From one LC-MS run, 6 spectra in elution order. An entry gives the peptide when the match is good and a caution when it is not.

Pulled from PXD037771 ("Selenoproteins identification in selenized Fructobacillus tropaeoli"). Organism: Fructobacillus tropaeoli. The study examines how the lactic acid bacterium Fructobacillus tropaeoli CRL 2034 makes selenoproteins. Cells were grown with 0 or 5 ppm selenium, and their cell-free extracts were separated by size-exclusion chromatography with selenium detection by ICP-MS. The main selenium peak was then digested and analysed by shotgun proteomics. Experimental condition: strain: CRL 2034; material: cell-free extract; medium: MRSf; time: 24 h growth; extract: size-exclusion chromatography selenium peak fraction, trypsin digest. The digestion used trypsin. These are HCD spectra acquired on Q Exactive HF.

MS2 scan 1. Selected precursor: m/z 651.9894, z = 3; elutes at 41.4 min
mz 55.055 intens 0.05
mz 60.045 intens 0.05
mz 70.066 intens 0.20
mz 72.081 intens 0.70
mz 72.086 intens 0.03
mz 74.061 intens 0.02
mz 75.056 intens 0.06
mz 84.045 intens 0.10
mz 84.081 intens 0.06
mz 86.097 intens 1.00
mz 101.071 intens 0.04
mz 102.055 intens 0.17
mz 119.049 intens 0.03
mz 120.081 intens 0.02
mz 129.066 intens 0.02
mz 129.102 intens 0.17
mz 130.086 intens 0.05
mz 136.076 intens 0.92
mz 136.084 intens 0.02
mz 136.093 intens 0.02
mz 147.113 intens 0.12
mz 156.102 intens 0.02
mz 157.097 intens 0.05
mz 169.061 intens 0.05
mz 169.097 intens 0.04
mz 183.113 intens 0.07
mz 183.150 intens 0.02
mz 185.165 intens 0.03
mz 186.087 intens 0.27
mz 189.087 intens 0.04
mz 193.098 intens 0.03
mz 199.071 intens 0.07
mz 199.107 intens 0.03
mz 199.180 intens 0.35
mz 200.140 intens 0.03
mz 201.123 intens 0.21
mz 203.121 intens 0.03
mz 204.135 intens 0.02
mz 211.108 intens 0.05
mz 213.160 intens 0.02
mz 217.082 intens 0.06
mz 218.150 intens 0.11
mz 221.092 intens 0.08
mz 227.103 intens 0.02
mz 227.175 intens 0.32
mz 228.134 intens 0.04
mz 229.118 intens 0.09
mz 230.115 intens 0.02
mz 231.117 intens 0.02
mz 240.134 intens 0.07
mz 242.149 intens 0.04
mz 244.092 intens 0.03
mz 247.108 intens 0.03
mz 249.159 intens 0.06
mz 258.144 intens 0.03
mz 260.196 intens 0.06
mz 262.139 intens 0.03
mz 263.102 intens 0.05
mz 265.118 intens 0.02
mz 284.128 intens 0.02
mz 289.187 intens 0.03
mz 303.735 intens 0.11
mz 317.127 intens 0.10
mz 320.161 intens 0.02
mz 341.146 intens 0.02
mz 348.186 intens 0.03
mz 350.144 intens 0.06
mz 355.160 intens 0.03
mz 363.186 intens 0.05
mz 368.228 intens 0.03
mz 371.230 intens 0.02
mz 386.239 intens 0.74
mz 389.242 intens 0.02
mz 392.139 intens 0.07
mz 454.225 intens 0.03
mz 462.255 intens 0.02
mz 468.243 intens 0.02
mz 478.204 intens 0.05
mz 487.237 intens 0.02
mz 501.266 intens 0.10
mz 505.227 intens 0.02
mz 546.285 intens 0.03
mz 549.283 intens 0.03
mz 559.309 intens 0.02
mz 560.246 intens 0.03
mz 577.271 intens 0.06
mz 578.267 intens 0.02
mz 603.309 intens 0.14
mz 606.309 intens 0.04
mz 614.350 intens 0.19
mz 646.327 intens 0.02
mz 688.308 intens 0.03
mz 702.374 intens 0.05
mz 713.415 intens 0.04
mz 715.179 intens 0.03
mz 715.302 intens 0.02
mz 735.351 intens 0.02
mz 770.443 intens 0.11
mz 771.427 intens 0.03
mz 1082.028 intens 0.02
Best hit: EVPHDQVSEYGVIDPAAK
Posterior probability: 99%
PTMs: none | Calculated monoisotopic mass: 1952.9480 Da | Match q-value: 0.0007
Annotation: 60.05 [immonium S], 70.07 [immonium P], 72.08 [immonium V], 74.06 [y(1)^2+], 84.05 [immonium E-18], 84.08 [immonium K-17], 86.10 [immonium L/I], 101.07 [immonium Q], 102.06 [a(1)], 129.10 [y(1)-18], 130.09 [y(1)-17], 136.08 [immonium Y], 147.11 [y(1)], 157.10 [int. GV], 169.10 [int. PA], 185.17 [int. VI-28], 189.09 [int. SE-28], 193.10 [int. YG-28], 199.07 [int. SE-18], 200.14 [y(2)-18], 201.12 [a(2)], 211.11 [b(2)-18], 213.16 [int. VI], 217.08 [int. SE], 218.15 [y(2)], 221.09 [int. YG], 228.13 [int. QV], 229.12 [b(2)], 240.13 [int. PAA], 244.09 [int. DQ], 289.19 [y(3)], 320.16 [int. YGV], 350.14 [int. PHD], 355.16 [int. DPAA], 368.23 [y(4)-18], 386.24 [y(4)], 478.20 [int. PHDQ], 501.27 [y(5)], 560.25 [b(5)-18], 577.27 [int. PHDQV], 614.35 [y(6)], 688.31 [b(6)-18], 713.42 [y(7)], 770.44 [y(8)]

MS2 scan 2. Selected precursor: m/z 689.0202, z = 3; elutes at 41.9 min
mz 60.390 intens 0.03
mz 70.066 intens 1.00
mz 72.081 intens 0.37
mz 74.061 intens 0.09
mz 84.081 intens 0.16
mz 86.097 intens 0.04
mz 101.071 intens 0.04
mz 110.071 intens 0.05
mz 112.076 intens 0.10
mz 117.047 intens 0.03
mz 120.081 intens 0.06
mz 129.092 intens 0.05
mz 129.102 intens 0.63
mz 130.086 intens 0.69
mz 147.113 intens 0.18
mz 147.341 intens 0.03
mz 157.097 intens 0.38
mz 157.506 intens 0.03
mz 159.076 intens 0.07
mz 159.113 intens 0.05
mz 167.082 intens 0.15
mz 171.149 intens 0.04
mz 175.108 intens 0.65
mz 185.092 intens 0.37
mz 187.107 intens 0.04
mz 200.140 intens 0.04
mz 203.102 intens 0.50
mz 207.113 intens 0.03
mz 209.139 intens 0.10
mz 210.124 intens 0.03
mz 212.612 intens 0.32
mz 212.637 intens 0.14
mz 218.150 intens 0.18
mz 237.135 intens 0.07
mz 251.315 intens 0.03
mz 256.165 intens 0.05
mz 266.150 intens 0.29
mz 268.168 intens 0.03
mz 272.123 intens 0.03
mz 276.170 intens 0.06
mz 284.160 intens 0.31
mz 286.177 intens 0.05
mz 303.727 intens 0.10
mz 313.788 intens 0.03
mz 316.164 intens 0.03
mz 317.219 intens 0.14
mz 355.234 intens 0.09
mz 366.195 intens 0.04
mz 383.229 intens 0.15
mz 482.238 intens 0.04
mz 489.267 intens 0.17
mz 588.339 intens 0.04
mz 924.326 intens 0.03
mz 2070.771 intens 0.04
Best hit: TTPSVVSFKN[Deamidated]GETQVGDVAK
Posterior probability: 60%
Lower-ranked matches: something unlisted, probability 40%
Annotation: 70.07 [immonium P], 72.08 [immonium V], 74.06 [y(1)^2+], 84.08 [immonium K-17], 101.07 [immonium Q], 120.08 [immonium F], 129.10 [y(1)-18], 130.09 [y(1)-17], 147.11 [y(1)], 157.10 [int. VG], 159.11 [y(3)^2+], 175.11 [a(2)], 185.09 [b(2)-18], 187.11 [int. SV], 200.14 [y(2)-18], 203.10 [b(2)], 218.15 [y(2)], 266.15 [int. PSV-18], 268.17 [int. SVV-18], 272.12 [int. VGD], 276.17 [int. FK], 284.16 [int. PSV], 286.18 [int. SVV], 317.22 [y(3)], 383.23 [int. PSVV], 489.27 [y(5)], 588.34 [y(6)]

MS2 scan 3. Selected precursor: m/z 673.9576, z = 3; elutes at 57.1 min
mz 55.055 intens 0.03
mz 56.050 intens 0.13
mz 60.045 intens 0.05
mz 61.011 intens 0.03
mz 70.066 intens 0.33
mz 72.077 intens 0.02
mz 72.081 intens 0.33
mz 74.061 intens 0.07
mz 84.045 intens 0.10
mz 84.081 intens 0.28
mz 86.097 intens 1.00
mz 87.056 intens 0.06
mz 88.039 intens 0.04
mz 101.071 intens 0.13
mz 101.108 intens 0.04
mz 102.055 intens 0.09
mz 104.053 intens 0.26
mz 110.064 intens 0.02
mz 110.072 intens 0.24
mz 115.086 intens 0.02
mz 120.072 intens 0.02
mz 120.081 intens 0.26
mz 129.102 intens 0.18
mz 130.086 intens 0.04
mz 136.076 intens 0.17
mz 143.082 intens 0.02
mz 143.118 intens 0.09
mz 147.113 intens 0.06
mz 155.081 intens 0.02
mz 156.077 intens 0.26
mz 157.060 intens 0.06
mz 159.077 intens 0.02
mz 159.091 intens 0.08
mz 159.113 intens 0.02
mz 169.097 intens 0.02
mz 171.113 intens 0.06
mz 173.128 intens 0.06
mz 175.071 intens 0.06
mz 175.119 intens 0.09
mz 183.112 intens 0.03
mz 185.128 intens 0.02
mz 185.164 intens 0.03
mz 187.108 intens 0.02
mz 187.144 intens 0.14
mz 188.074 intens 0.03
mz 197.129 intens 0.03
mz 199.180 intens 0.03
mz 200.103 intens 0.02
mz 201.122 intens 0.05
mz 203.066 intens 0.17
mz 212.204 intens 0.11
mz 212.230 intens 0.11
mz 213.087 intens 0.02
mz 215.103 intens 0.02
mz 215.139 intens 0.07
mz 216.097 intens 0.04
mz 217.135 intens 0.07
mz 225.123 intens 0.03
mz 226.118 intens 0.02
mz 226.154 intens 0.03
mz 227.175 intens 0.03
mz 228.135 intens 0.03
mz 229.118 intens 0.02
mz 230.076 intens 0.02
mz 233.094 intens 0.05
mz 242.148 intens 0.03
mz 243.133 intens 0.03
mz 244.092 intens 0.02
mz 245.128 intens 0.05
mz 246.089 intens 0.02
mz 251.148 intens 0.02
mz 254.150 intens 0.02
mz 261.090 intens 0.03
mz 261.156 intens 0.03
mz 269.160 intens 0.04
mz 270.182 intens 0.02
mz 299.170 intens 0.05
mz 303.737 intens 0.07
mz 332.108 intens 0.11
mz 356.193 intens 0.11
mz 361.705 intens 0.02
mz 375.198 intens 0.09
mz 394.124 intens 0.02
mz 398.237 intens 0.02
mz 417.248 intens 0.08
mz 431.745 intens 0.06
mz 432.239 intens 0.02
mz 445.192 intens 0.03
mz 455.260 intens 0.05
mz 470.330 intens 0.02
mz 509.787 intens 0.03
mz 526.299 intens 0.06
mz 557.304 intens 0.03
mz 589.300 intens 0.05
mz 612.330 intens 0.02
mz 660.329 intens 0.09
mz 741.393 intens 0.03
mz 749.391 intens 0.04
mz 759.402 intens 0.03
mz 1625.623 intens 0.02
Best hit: SDELDDPFMNDSQAVSLH
Posterior probability: 95%
PTMs: none | Calculated monoisotopic mass: 2018.8528 Da | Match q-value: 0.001
Annotation: 60.05 [a(1)], 70.07 [immonium P], 72.08 [immonium V], 84.05 [immonium E-18], 86.10 [immonium L/I], 87.06 [immonium N], 88.04 [immonium D], 101.07 [immonium Q], 102.06 [immonium E], 104.05 [immonium M], 110.07 [immonium H], 120.08 [immonium F], 143.12 [int. AV-28], 156.08 [y(1)], 159.11 [int. VS-28], 169.10 [int. VS-18], 171.11 [int. AV], 173.13 [int. SL-28], 175.07 [a(2)], 183.11 [int. SL-18], 187.11 [int. VS], 200.10 [int. QA], 201.12 [int. SL], 203.07 [b(2)], 213.09 [int. DP], 215.14 [int. EL-28], 216.10 [int. SQ], 217.14 [int. PF-28], 225.12 [int. EL-18], 228.14 [y(4)^2+], 229.12 [int. LD], 230.08 [int. ND], 243.13 [int. EL], 245.13 [int. PF], 246.09 [int. MN], 251.15 [y(2)-18], 269.16 [y(2)], 299.17 [int. QAV], 332.11 [b(3)], 356.19 [y(3)], 445.19 [b(4)], 455.26 [y(4)], 526.30 [y(5)], 741.39 [y(7)]

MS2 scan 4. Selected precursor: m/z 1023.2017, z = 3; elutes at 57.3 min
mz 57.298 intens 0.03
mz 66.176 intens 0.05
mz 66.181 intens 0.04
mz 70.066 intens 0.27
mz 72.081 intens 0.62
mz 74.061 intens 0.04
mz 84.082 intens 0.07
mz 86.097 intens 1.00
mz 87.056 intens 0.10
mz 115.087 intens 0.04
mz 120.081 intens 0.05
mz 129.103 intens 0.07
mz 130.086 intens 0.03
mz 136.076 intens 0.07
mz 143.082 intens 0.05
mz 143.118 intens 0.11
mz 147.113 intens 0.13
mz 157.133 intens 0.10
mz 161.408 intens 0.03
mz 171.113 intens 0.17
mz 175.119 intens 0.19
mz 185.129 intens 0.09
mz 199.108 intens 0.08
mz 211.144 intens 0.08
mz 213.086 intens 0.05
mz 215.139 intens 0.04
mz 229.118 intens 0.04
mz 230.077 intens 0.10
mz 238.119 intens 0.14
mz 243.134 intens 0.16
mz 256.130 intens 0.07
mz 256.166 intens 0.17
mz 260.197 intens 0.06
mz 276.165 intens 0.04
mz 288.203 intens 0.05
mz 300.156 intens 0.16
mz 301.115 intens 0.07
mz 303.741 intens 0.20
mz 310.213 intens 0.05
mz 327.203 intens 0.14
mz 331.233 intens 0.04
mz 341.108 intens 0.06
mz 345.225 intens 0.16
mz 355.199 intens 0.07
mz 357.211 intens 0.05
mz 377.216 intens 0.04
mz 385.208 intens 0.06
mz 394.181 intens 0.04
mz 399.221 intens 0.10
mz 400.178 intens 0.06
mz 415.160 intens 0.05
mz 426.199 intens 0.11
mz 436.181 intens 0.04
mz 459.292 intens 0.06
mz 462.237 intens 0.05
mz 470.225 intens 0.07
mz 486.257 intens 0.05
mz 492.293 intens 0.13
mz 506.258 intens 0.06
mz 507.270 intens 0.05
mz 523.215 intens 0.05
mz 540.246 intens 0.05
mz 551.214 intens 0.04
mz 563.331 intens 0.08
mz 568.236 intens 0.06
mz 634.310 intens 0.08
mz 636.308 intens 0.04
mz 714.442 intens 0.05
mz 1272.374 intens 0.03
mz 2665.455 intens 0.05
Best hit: AANHIESTVVALDLPTGVN[Deamidated]GTTGQIM[Oxidation]GAALK with an M+1 precursor
Posterior probability: 60%
Lower-ranked matches: AANHIESTVVALDLPTGVNGTTGQIM[Oxidation]GAALK with an M+2 precursor, probability 15%; something unlisted, probability 25%
The extra dalton could be deamidation or an isotope peak.
Annotation for the first candidate: 70.07 [immonium P], 72.08 [immonium V], 74.06 [y(1)^2+], 84.08 [immonium K-17], 86.10 [immonium L/I], 87.06 [immonium N], 115.09 [a(2)], 129.10 [y(1)-18], 130.09 [y(1)-17], 143.08 [b(2)], 147.11 [y(1)], 238.12 [int. PTG-18], 256.13 [int. PTG], 256.17 [int. AAL], 260.20 [y(2)], 300.16 [int. ALD], 331.23 [y(3)], 355.20 [int. PTGV], 394.18 [b(4)], 399.22 [int. VALD], 459.29 [y(5)], 462.24 [b(9)^2+], 470.23 [int. PTGVN[Deamidated]], 507.27 [b(5)], 636.31 [b(6)]

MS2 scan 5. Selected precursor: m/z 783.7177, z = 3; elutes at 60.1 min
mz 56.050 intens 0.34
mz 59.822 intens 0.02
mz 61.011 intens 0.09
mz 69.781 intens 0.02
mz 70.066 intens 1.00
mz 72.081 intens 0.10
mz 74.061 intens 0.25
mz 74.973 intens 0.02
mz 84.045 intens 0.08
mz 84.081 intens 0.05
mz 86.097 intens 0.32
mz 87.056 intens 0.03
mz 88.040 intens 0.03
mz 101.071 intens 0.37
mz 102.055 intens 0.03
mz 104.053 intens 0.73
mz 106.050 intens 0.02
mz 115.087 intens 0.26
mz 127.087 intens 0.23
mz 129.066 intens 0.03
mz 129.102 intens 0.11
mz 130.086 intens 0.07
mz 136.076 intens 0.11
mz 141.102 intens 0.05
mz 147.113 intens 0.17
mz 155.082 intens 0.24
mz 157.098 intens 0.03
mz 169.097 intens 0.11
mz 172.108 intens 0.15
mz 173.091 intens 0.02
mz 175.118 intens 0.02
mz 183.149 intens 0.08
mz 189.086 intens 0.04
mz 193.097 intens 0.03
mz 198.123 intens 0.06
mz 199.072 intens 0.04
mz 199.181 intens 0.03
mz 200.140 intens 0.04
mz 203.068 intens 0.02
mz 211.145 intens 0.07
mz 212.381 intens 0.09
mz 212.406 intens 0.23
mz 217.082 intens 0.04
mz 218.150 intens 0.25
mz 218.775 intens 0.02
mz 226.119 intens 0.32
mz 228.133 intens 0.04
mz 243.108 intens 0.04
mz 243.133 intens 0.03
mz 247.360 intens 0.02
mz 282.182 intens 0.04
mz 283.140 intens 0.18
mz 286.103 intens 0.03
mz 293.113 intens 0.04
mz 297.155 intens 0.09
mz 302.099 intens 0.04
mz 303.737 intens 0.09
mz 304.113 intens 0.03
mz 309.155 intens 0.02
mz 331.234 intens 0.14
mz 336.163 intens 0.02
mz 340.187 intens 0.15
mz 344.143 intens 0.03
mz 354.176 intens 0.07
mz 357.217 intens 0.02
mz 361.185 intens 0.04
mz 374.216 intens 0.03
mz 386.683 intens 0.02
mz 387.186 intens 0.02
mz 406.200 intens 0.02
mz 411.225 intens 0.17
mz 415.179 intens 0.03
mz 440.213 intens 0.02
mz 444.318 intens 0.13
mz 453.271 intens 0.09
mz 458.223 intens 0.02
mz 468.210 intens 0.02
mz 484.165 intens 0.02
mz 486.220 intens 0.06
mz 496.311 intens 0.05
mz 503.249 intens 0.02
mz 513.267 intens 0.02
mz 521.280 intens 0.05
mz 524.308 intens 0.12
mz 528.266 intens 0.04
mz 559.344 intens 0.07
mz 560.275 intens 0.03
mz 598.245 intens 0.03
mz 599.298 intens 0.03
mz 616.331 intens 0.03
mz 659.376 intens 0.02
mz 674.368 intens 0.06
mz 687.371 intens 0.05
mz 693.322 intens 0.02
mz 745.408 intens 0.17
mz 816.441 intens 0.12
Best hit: APLEIYESDTMGPQAADDLLAK with an M+1 precursor
Posterior probability: 99%
PTMs: none | Calculated monoisotopic mass: 2347.1253 Da | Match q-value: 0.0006
Annotation: 70.07 [immonium P], 74.06 [y(1)^2+], 84.05 [immonium E-18], 84.08 [immonium K-17], 86.10 [immonium L/I], 88.04 [immonium D], 101.07 [immonium Q], 102.06 [immonium E], 104.05 [immonium M], 127.09 [int. GP-28], 129.10 [y(1)-18], 130.09 [y(1)-17], 136.08 [immonium Y], 141.10 [a(2)], 147.11 [y(1)], 155.08 [int. GP], 169.10 [b(2)], 183.15 [int. PL-28], 189.09 [int. ES-28], 198.12 [int. PQ-28], 199.07 [int. ES-18], 200.14 [y(2)-18], 203.07 [int. SD], 211.15 [int. PL], 217.08 [int. ES], 218.15 [y(2)], 226.12 [int. PQ], 243.13 [int. LE], 282.18 [b(3)], 283.14 [int. GPQ], 286.10 [int. SDT-18], 293.11 [int. YE], 297.16 [int. PQA], 302.10 [int. ADD], 304.11 [int. SDT], 331.23 [y(3)], 340.19 [int. PLE], 344.14 [int. DDL], 354.18 [int. GPQA], 411.23 [b(4)], 415.18 [int. ADDL], 444.32 [y(4)], 453.27 [int. PLEI], 496.31 [a(5)], 521.28 [y(10)^2+], 524.31 [b(5)], 559.34 [y(5)], 598.25 [int. PQAADD], 616.33 [int. PLEIY], 659.38 [a(6)], 674.37 [y(6)], 687.37 [b(6)], 745.41 [y(7)], 816.44 [y(8)]

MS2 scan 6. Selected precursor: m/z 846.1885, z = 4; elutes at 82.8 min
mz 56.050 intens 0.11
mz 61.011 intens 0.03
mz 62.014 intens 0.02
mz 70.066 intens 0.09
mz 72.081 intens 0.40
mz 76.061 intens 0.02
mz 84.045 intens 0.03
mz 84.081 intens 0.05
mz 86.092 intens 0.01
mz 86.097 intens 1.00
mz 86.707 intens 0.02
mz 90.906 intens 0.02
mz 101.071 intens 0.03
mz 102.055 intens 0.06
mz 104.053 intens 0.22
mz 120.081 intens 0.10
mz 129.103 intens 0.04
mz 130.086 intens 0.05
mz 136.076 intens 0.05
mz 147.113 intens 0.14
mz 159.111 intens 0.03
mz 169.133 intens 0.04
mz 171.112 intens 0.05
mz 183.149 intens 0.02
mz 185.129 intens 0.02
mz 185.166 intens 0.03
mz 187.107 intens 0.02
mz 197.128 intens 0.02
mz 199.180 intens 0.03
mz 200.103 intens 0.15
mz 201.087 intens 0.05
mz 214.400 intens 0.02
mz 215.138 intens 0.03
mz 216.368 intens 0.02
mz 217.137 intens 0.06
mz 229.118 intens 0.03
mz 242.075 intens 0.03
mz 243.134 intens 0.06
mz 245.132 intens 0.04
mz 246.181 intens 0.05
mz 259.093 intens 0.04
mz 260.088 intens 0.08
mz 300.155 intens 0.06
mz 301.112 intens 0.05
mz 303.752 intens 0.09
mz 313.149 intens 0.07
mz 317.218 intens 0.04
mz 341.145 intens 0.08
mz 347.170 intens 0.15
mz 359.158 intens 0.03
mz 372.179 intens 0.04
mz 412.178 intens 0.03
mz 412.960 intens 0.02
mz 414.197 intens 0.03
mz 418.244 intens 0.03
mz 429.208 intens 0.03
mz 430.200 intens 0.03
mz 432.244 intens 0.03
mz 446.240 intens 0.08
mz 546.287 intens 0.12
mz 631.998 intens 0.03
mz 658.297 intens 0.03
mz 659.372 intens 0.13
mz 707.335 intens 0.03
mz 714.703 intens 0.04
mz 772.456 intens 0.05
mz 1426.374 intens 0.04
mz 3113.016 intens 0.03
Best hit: GDSVAEVLEEIGLEQVGTHGTTAALMLLNDAVK with an M+1 precursor
Posterior probability: 90%
PTMs: none | Calculated monoisotopic mass: 3379.7181 Da | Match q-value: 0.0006
Annotation: 72.08 [immonium V], 84.05 [immonium E-18], 84.08 [immonium K-17], 86.10 [immonium L/I], 101.07 [immonium Q], 102.06 [immonium E], 104.05 [immonium M], 129.10 [y(1)-18], 130.09 [y(1)-17], 147.11 [y(1)], 159.11 [y(3)^2+], 171.11 [int. VA], 185.13 [int. AL], 187.11 [int. SV], 201.09 [int. AE], 215.14 [int. LE-28], 217.14 [int. LM-28], 229.12 [int. EV], 242.08 [b(3)-18], 243.13 [int. LE], 245.13 [int. LM], 246.18 [y(2)], 259.09 [int. EE], 260.09 [b(3)], 300.16 [int. VAE], 301.11 [int. NDA], 317.22 [y(3)], 341.15 [b(4)-18], 359.16 [b(4)], 372.18 [int. LEE], 412.18 [b(5)-18], 414.20 [int. EQVG], 432.24 [y(4)], 546.29 [y(5)], 658.30 [b(7)], 659.37 [y(6)], 772.46 [y(7)]